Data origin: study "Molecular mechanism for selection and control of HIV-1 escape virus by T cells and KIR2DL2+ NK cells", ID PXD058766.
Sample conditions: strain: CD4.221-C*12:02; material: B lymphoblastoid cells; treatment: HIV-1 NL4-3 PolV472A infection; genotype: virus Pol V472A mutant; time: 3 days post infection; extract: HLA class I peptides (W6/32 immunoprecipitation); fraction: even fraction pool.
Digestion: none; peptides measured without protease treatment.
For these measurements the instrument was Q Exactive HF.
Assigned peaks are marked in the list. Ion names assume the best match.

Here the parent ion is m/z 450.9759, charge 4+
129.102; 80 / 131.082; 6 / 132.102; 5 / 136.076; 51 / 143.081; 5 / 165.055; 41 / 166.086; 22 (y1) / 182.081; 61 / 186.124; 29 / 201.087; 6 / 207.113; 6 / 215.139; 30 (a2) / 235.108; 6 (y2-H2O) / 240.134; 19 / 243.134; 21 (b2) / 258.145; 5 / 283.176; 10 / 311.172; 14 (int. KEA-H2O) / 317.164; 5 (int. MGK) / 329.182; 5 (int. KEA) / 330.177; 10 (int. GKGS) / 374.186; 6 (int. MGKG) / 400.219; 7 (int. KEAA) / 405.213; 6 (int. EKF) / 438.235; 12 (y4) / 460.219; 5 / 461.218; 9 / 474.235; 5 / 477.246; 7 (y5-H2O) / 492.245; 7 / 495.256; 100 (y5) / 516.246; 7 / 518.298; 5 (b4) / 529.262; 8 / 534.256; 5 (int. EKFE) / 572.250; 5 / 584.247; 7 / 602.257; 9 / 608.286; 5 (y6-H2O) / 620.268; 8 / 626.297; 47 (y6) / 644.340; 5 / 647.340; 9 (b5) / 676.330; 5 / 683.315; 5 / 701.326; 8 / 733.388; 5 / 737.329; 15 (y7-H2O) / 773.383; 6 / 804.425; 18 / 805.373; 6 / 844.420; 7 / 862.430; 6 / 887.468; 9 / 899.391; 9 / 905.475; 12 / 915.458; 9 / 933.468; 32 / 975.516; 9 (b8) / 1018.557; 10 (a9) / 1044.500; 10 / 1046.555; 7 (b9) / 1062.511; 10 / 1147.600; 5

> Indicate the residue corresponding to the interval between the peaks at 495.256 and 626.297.
The interval measures 131.041 and matches methionine (M), residue mass 131.040.

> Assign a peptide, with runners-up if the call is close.
IEKFEKEAAEMGKGSF (0.99)

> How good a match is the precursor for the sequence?
Theoretical m/z = 450.9764, thus error = -1.0 ppm.

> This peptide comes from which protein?
Elongation factor 1-alpha 1 (EEF1A1, P68104, Homo sapiens), residues 39 to 54; it is shared, with other genes numbering 2.

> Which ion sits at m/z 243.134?
m/z 243.134 is due to b2, that is, the first 2 residues (IE), charge 1+.

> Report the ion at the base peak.
The peak at m/z 495.256 is assigned to y5, which represents the last 5 residues (GKGSF), charge 1+.